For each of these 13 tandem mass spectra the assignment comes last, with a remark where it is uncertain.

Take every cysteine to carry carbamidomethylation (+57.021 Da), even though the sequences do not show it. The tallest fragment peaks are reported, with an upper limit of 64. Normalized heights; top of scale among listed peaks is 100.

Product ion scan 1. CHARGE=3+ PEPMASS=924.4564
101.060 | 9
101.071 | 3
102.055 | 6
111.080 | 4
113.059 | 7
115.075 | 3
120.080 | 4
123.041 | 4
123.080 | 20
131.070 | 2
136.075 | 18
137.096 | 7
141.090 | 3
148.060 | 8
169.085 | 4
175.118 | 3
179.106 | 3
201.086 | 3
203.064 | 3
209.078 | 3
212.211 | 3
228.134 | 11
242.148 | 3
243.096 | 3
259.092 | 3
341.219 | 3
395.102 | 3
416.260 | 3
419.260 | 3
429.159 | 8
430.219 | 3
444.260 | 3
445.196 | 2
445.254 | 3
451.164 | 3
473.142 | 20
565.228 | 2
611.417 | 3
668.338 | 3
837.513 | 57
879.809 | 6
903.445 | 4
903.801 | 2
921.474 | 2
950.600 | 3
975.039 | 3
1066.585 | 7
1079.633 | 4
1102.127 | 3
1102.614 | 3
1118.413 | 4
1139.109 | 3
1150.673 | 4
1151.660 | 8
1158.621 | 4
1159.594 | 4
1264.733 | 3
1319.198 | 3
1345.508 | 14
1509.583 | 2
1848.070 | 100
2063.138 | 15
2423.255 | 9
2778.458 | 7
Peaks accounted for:
  175.12 y1 +R
  611.42 y5
  837.51 y7 +PE
  419.26 y7²⁺
  950.60 y8 +L
  1079.63 y9 +E
  1150.67 y10 +A
  201.09 b2 +EA
  1345.51 b12
  102.06 a1
  136.08 immonium Y
Candidate: EAEEEEEAEAVEYLAELPEPLLLR
Estimated probability: 0.90
Formula: C122H191N27O46 | Theoretical neutral mass: 2770.3437 Da | Share of listed intensity explained: 25% | Taxon: Mus musculus | Order taken from the database: E1-A2, E3-E12, Y13-L14, P18-E19, P20-L23

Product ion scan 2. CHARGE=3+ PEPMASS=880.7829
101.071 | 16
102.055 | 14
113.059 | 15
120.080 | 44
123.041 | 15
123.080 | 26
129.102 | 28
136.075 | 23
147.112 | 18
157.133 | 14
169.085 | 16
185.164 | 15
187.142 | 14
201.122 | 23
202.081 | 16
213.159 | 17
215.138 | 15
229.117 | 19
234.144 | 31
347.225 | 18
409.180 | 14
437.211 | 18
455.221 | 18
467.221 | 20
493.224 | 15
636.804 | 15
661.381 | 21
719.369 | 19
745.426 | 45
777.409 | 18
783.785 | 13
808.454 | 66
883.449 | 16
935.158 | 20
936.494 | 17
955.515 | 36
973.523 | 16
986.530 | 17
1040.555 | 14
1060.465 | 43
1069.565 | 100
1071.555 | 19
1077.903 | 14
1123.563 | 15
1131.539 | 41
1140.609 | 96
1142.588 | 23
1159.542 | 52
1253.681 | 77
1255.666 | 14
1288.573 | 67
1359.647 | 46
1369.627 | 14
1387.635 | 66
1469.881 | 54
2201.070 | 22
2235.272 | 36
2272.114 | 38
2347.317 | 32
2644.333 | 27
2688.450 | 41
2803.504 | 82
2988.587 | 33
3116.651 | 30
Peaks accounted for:
  147.11 y1 +K
  234.14 y2 +S
  347.23 y3 +L
  661.38 y6 +NSL
  808.45 y7 +F
  955.52 y8 +F
  1069.57 y9 +N
  1140.61 y10 +A
  1253.68 y11 +L
  2201.07 y21
  229.12 b2 +ID
  1288.57 b13
  1387.64 b14 +V
  129.10 y1-H2O
  1123.56 y10-NH3
  1369.63 b14-H2O
  201.12 a2
  1359.65 a14
  102.06 immonium E
  120.08 immonium F
Candidate: IDPNM(+15.99)KAGATSEGVLANFFNSLLSK
Estimated probability: 0.90
Formula: C116H186N30O38S | Theoretical neutral mass: 2639.3265 Da | Share of listed intensity explained: 43% | Order taken from the database: I1-D2, P3-N4, M5-G13, N20-L22

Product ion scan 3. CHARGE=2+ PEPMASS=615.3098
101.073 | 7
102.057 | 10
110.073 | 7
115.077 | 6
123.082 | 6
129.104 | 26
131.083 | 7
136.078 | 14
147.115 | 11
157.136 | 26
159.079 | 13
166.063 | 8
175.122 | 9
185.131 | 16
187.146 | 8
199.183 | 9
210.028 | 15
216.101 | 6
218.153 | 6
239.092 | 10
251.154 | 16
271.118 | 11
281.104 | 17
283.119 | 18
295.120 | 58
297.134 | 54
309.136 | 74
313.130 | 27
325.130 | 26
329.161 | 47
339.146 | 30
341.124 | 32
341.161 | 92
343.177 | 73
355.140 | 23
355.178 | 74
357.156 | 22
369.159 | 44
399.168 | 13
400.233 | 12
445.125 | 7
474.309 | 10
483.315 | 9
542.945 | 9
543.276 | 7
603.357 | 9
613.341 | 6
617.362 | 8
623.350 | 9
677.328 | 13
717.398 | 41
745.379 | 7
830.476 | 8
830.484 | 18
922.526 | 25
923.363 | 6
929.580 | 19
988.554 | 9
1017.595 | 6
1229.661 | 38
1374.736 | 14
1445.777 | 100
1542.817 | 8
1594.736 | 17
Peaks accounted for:
  147.12 y1 +K
  218.15 y2 +A
  159.08 b2 +TG
  216.10 b3 +G
  131.08 a2
  110.07 immonium H
Candidate: TGGFGGRGGGHAAK
Estimated probability: 0.90
Formula: C51H80N20O16 | Theoretical neutral mass: 1228.6061 Da | Share of listed intensity explained: 4% | Taxon: Mus musculus | Order taken from the database: T1-G2, F4-A12

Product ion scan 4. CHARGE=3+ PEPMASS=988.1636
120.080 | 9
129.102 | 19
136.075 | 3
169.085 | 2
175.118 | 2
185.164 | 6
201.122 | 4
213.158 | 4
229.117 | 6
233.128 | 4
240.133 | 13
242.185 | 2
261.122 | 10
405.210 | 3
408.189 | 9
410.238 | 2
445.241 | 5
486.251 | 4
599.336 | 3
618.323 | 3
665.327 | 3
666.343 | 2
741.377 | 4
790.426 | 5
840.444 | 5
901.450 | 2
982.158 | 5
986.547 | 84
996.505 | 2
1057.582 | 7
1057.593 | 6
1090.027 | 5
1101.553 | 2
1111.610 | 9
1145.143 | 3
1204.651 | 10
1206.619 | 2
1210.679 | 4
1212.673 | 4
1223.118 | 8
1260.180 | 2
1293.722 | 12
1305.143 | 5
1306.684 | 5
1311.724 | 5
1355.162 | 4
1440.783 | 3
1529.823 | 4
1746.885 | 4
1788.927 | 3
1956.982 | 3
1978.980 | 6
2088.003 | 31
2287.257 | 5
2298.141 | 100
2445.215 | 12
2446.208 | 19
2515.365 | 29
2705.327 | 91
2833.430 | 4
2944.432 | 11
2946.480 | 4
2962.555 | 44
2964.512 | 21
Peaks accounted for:
  175.12 y1 +R
  1746.89 y14
  2088.00 y17 +PED
  2298.14 y19 +PI
  2445.22 y20 +F
  1223.12 y20²⁺
  2705.33 y22 +PY
  2833.43 y23 +K
  665.33 b5
  1101.55 b9
  240.13 b2-H2O
  982.16 parent-H2O³⁺
  233.13 int(PY-CO)
  261.12 int(PY)
  408.19 int(PYF)
  618.32 int(PYFPI)
  120.08 immonium F
  136.08 immonium Y
  2446.21 y20 isotope
Candidate: EKPYFPIPEDCTFIQNVPLEDRVR
Estimated probability: 0.90
Formula: C134H204N34O40S | Theoretical neutral mass: 2961.4695 Da | Share of listed intensity explained: 47% | Taxon: Mus musculus | Order taken from the database: P3-Y4, P6-I7, P8-E9, C11-V23

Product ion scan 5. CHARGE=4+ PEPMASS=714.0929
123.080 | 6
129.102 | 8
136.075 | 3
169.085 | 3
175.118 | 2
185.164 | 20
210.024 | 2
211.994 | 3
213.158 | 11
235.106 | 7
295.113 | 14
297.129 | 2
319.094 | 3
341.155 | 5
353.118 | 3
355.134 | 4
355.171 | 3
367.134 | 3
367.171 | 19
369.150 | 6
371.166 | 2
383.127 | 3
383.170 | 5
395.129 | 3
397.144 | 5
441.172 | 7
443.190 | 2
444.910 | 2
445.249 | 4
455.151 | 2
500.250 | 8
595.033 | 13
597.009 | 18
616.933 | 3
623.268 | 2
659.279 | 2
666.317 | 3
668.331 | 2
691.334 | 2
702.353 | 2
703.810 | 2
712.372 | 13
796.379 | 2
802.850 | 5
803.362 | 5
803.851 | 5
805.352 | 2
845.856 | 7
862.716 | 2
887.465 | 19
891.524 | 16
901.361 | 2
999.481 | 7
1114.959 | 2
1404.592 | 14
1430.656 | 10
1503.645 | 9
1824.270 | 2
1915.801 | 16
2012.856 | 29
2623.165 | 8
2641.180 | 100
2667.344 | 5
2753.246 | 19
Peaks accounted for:
  175.12 y1 +R
  845.86 y16²⁺
  1915.80 y18 +PQ
  2012.86 y19 +P
  1114.96 y21²⁺ +DT
  805.35 y23³⁺ +GK
  2641.18 y26 +GGL
  213.16 b2 +VL
  901.36 y17-NH3²⁺
  2623.17 y26-H2O
  185.16 a2
  369.15 int(SHSG)
  397.14 int(HSGD)
  441.17 int(ESHS)
Candidate: VLGGLGKDTPPQGEESHSGDGSTLETER
Estimated probability: 0.90
Formula: C117H189N35O48 | Theoretical neutral mass: 2852.3424 Da | Share of listed intensity explained: 42% | Taxon: Mus musculus | Order taken from the database: V1-L2, G3-L5, G6-K7, D8-T9, P11-Q12, G13-E27

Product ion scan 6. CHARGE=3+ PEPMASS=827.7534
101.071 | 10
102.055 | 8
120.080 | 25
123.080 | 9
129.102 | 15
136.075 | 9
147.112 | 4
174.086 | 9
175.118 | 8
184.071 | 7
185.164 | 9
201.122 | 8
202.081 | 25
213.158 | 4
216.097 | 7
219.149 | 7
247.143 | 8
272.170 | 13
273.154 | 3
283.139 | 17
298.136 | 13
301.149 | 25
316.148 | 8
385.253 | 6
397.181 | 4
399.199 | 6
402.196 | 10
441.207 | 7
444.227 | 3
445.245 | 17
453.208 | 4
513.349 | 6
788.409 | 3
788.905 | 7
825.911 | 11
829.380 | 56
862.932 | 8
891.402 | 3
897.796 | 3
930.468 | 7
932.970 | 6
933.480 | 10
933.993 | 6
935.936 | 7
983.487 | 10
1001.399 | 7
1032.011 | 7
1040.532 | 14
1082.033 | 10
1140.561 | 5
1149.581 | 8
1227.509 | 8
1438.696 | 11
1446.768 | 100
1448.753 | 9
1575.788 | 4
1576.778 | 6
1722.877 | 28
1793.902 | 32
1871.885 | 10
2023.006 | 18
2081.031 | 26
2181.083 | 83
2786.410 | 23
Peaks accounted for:
  175.12 y1 +R
  272.17 y2 +P
  385.25 y3 +I
  513.35 y4 +K
  1446.77 y12
  788.41 y13²⁺ +E
  1722.88 y14 +F
  1793.90 y15 +A
  932.97 y16²⁺ +A
  2023.01 y18 +GT
  1040.53 y19²⁺ +G
  2181.08 y20 +T
  202.08 b2 +NS
  301.15 b3 +V
  402.20 b4 +T
  1032.01 y19-NH3²⁺
  1082.03 y20-H2O²⁺
  184.07 b2-H2O
  283.14 b3-H2O
  441.21 b5-H2O
  174.09 a2
  273.15 a3
  201.12 int(VT)
  216.10 int(TGG)
  298.14 int(SLD-H2O)
  316.15 int(SLD)
  102.06 immonium E
  120.08 immonium F
  136.08 immonium Y
  788.91 y13²⁺ isotope
  933.48 y16²⁺ isotope
Candidate: NSVTGGTAAFEPSLDYCVVKIPR
Estimated probability: 0.99
Formula: C109H173N29O35S | Theoretical neutral mass: 2480.2370 Da | Share of listed intensity explained: 62% | Taxon: Mus musculus | Order taken from the database: N1-S2, G6-T7, P12-V19

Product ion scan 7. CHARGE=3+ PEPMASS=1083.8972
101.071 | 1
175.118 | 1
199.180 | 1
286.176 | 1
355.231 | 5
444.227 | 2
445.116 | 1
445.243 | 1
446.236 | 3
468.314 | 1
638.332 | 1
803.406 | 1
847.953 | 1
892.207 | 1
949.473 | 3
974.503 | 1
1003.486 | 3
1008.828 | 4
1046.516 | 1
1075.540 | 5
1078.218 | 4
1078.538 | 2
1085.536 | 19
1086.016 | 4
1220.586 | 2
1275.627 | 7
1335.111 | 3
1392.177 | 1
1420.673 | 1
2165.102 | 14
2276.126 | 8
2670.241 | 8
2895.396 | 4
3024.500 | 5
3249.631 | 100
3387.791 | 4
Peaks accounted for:
  175.12 y1 +R
  803.41 y6
  1075.54 y9 +GSK
  2276.13 y20
  1335.11 y23²⁺ +DDY
  2895.40 y25 +LL
  355.23 b3 +IIQ
  468.31 b4 +L
  974.50 b8
  199.18 a2
  3249.63 parent
Candidate: IIQLLDDYPKCFIVGADNVGSKQMQQIR
Estimated probability: 0.60
Lower-ranked matches: none of these, 0.40

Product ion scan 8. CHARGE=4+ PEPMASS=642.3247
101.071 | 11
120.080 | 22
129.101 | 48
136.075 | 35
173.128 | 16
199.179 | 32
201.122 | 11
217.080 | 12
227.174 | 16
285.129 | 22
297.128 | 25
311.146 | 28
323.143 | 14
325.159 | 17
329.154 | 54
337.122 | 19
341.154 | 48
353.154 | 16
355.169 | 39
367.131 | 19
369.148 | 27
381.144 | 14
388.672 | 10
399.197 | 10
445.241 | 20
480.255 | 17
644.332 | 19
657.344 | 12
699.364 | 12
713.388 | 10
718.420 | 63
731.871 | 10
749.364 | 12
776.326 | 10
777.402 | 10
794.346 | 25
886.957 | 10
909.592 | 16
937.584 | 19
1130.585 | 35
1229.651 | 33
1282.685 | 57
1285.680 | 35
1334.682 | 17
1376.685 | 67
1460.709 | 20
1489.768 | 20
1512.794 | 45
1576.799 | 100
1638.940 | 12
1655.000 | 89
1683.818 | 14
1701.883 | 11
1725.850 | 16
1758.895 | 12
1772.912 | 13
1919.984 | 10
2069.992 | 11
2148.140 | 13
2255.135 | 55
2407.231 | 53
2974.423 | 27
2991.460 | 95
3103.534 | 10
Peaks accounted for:
  1130.59 y10
  1229.65 y11 +V
  1376.69 y12 +M(+15.99)
  1489.77 y13 +I
  1576.80 y14 +S
  1772.91 y16 +PV
  886.96 y16²⁺
  794.35 b8
  1512.79 y14-CH4SO
  388.67 b8-H2O²⁺
  101.07 immonium Q
Candidate: NGNHVANSPVSIM(+15.99)VVQSEIGDARR
Estimated probability: 0.90
Formula: C105H176N36O37S | Theoretical neutral mass: 2565.2718 Da | Share of listed intensity explained: 22% | Order taken from the database: N1-S8, P9-V10, V15-R24

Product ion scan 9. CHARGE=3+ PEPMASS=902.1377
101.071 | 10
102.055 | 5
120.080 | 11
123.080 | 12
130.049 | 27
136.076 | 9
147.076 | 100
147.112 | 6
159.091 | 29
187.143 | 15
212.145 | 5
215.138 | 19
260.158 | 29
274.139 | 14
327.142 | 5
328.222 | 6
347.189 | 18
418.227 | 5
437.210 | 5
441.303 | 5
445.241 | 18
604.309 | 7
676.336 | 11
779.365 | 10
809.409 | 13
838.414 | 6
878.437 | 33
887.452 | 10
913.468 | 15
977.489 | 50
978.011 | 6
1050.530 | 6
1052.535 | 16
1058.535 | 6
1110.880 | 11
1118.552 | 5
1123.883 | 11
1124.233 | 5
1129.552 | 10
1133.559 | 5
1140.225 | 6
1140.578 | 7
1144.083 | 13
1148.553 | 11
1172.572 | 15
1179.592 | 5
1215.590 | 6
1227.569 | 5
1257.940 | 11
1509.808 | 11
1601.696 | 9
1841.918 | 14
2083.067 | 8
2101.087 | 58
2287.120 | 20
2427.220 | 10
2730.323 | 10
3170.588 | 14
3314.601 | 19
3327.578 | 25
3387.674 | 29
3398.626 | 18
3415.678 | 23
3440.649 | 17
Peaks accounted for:
  147.08 y1 +Q
  260.16 y2 +L
  347.19 y3 +S
  418.23 y4 +A
  604.31 y5 +W
  1052.54 y19²⁺
  215.14 b2 +TL
  328.22 b3 +L
  441.30 b4 +L
  913.47 b8
  2101.09 b19
  1144.08 b20²⁺ +W
  1179.59 b21²⁺ +A
  130.05 y1-NH3
  887.45 y16-H2O²⁺
  878.44 b16-NH3²⁺
  1841.92 b17-H2O
  978.01 b18-H2O²⁺
  2083.07 b19-H2O
  2427.22 b22-H2O
  187.14 a2
  101.07 immonium Q
  136.08 immonium Y
  159.09 immonium W
Candidate: TLLLCSPQPDGKVVYTSLQWASLQ
Estimated probability: 0.90
Formula: C122H194N30O37S | Theoretical neutral mass: 2703.3942 Da | Share of listed intensity explained: 49% | Order taken from the database: T1-L2, S6-Q8, P9-Q19

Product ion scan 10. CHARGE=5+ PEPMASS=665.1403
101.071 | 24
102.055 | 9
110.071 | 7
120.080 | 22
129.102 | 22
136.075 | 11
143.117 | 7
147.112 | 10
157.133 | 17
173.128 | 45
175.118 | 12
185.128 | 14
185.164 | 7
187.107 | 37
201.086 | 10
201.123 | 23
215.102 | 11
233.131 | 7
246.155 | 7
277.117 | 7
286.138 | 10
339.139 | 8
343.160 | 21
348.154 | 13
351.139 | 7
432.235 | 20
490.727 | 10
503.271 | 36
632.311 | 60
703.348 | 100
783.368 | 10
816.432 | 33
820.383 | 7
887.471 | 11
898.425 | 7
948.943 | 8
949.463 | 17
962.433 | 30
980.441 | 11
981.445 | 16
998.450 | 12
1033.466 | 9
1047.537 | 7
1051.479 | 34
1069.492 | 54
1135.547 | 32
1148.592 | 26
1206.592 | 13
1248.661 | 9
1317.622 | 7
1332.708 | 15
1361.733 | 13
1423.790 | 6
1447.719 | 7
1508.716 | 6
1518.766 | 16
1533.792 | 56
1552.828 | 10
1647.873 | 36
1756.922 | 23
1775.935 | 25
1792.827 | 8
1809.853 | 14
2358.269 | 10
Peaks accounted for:
  175.12 y1 +R
  1552.83 y12
  277.12 b2 +FE
  1051.48 b9
  703.35 b12²⁺ +PEK
  1518.77 b13 +I
  949.46 b16²⁺ +HNK
  1033.47 b9-H2O
  1135.55 b19-NH3²⁺
  101.07 immonium Q
  102.06 immonium E
  110.07 immonium H
  120.08 immonium F
  136.08 immonium Y
Candidate: FEFNQSLGQPEKIHNKLEFPQIIYMDR
Estimated probability: 0.90
Formula: C152H229N39O43S | Theoretical neutral mass: 3320.6652 Da | Share of listed intensity explained: 26% | Order taken from the database: F1-E2, F3-Q9, P10-K12, H14-N15, L17-D26

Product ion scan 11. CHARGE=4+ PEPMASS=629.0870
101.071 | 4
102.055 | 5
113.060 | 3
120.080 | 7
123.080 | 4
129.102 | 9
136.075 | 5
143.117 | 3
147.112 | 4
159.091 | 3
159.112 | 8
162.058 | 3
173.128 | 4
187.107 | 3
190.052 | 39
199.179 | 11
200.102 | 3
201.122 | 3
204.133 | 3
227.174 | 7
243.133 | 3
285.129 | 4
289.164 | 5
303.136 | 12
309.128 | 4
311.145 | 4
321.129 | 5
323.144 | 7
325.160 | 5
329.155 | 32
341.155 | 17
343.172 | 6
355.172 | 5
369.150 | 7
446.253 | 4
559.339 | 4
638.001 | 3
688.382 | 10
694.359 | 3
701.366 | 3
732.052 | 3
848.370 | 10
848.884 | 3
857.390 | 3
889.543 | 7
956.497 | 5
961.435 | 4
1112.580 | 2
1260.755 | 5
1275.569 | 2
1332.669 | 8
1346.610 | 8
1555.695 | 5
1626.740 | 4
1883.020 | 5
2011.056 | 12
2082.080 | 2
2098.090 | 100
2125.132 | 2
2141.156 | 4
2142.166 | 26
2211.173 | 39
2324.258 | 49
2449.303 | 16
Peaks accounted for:
  147.11 y1 +K
  1112.58 y9
  956.50 y17²⁺
  638.00 y17³⁺
  2098.09 y19 +SV
  2211.17 y20 +L
  2324.26 y21 +L
  190.05 b1 +(+42.01)-M(+15.99)
  303.14 b2 +L
  701.37 b13²⁺
  129.10 y1-H2O
  285.13 b2-H2O
  162.06 a1
  159.11 int(SV-CO)
  173.13 int(LS-CO)
  187.11 int(SV)
  199.18 int(LL-CO)
  201.12 int(LS)
  227.17 int(LL)
  120.08 immonium F
  136.08 immonium Y
Candidate: (+42.01)-M(+15.99)LLSVTSRPGISTFGYNKNNKK
Estimated probability: 0.90
Formula: C110H181N31O34S | Theoretical neutral mass: 2512.3108 Da | Share of listed intensity explained: 54% | Taxon: Mus musculus | Order taken from the database: S4-V5, T6-T13, F14-K21

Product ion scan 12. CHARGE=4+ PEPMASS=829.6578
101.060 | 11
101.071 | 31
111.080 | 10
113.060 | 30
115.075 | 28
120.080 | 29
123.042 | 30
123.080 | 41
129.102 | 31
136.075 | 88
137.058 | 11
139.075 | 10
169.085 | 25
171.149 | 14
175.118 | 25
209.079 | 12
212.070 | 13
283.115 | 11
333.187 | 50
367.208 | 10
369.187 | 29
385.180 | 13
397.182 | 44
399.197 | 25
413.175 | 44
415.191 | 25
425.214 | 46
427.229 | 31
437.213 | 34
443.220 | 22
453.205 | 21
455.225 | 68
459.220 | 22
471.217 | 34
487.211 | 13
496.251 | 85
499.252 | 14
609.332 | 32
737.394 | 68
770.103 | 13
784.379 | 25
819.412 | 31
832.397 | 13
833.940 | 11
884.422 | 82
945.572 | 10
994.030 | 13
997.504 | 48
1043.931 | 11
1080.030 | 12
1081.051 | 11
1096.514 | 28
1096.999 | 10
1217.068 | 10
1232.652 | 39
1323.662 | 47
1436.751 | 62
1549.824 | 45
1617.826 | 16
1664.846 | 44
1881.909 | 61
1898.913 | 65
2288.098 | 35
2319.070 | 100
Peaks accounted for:
  175.12 y1 +R
  333.19 y3 +SA
  496.25 y4 +Y
  609.33 y5 +L
  737.39 y6 +Q
  884.42 y7 +M(+15.99)
  997.50 y8 +L
  499.25 y8²⁺
  1323.66 b11
  1436.75 b12 +L
  1549.82 b13 +L
  1664.85 b14 +D
  1898.91 b16 +M(+15.99)S
  2319.07 b19 +YEQ
  1881.91 b16-NH3
  101.07 immonium Q
  120.08 immonium F
  136.08 immonium Y
Candidate: KFTYRGVDLDQLLDM(+15.99)SYEQLM(+15.99)QLYSAR
Estimated probability: 0.90
Formula: C146H227N37O47S2 | Theoretical neutral mass: 3314.5952 Da | Share of listed intensity explained: 48% | Order taken from the database: K1-Q11, M15-S16, Y17-Q19, S25-A26

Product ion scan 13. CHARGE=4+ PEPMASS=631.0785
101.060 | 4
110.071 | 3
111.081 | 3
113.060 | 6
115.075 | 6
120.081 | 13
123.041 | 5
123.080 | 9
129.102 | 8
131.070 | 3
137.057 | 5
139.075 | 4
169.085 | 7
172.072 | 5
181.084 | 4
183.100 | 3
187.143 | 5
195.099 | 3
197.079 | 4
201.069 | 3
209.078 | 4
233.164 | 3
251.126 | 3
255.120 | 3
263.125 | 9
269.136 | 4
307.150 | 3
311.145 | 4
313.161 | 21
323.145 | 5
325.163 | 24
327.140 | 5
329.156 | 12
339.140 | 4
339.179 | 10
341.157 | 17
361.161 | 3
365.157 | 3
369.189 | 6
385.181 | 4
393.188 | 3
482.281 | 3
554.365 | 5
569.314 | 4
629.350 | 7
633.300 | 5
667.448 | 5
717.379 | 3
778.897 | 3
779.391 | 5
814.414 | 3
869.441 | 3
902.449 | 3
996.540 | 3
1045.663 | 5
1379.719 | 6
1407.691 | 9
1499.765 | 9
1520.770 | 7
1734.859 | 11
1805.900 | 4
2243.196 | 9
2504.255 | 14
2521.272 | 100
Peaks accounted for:
  482.28 y4
  569.31 y5 +S
  902.45 y8 +DAF
  779.39 y20³⁺
  1407.69 b12
  1520.77 b13 +L
  1734.86 b15 +VD
  1805.90 b16 +A
  2521.27 parent
  110.07 immonium H
  120.08 immonium F
Candidate: KGPEFTREFESVLVDAFSHVAR
Estimated probability: 0.90
Formula: C114H173N31O34 | Theoretical neutral mass: 2520.2761 Da | Share of listed intensity explained: 34% | Order taken from the database: K1-G2, P3-V12, H19-R22

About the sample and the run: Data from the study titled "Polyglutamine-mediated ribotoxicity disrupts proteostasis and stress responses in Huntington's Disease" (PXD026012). The study covers Homo sapiens and Mus musculus. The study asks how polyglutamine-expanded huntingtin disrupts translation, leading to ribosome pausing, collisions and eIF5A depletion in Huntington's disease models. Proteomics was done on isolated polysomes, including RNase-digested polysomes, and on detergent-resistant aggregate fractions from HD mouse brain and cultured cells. Polysome or detergent-resistant aggregate proteins precipitated with methanol-chloroform, reduced, alkylated and trypsin digested in urea. Peptides were separated by nanoLC on a C18 EASY-Spray column and analysed by data-dependent MS/MS on a Q Exactive Plus or Orbitrap Elite. Peptides were generated by digestion with trypsin. Charge deconvolution was applied to those fragments whose charge was readable.